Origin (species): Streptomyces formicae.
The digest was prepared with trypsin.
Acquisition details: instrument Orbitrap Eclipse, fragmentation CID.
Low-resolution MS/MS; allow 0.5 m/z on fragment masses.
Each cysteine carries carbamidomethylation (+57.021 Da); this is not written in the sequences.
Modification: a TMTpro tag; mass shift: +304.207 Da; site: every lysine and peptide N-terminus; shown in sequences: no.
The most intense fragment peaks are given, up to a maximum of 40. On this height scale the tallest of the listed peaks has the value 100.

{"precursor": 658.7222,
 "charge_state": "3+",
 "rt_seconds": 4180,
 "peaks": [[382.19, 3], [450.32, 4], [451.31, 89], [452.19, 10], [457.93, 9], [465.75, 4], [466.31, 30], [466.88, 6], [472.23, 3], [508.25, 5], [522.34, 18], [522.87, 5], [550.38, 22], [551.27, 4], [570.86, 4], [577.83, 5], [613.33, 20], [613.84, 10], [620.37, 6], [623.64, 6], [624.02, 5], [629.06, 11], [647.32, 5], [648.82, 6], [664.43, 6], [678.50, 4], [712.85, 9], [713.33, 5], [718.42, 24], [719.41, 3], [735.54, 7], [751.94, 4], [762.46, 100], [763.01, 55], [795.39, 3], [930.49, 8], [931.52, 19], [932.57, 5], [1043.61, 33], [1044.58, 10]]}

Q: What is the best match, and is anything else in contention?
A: {"EAAAAPDIPVANVK": 0.99}

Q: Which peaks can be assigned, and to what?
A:
m/z 762.46: b13^2
m/z 451.31: y1
m/z 1043.61: b8
m/z 718.42: b5
m/z 550.38: y2
m/z 931.52: y6
m/z 522.34: b8^2
m/z 629.06: y9^2
m/z 452.19: y1 iso1
m/z 712.85: b12^2
m/z 930.49: b7
m/z 647.32: b4
m/z 932.57: y6 iso1
m/z 551.27: y2 iso1
m/z 570.86: b9^2
m/z 465.75: b7^2
m/z 719.41: b5 iso1

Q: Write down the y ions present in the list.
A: y1, y2, y6 and y9.

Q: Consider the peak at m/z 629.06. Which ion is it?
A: m/z 629.06 is y9^2: the last 9 residues (PDIPVANVK), charge 2+.

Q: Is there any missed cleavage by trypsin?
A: The peptide contains none.

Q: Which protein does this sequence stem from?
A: Aminopeptidase Y (Arg, Lys, Leu preference) (KY5_4733c, A0A291QDH2), residues 41 to 54.